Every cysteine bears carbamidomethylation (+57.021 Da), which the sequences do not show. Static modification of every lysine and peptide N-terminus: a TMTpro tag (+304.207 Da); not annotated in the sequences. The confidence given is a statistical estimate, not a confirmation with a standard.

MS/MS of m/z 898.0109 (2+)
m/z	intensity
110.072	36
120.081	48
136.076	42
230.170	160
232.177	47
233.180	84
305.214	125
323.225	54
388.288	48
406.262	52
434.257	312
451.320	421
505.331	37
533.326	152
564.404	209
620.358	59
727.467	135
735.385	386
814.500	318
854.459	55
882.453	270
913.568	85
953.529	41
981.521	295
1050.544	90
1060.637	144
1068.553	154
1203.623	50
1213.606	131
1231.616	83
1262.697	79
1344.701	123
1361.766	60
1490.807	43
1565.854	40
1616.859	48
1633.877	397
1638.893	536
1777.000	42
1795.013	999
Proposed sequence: EVSDFVSYLK
Estimated confidence: 0.99
Also possible: none in contention
Modifications: only the fixed ones
Monoisotopic mass: 1794.0060 Da
Bond coverage: 9 of 9
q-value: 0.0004
Protein's organism: Python bivittatus
Order not fixed by the main ion series: none
Assignments:
451.32  y1
564.40  y2
727.47  y3
814.50  y4
913.57  y5
1060.64  y6
1262.70  y8
1361.77  y9
434.26  b1
533.33  b2
620.36  b3
735.39  b4
882.45  b5
981.52  b6
1068.55  b7
1231.62  b8
1344.70  b9
1050.54  b7-H2O
1213.61  b8-H2O
406.26  a1
505.33  a2
854.46  a5
953.53  a6
1203.62  a8
1795.01  precursor
120.08  imm(F)
136.08  imm(Y)
305.21  cleaved tag

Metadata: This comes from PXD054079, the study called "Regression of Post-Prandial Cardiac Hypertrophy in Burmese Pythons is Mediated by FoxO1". Material from Python bivittatus was analysed. The sample: material: heart ventricle tissue; mixed: pooled feeding timepoints (TMT multiplex). The digesting enzyme was trypsin. The spectra were recorded on Q Exactive HF-X. The peak lists were processed by MaxQuant, which moves fragments of known charge to their 1+ m/z.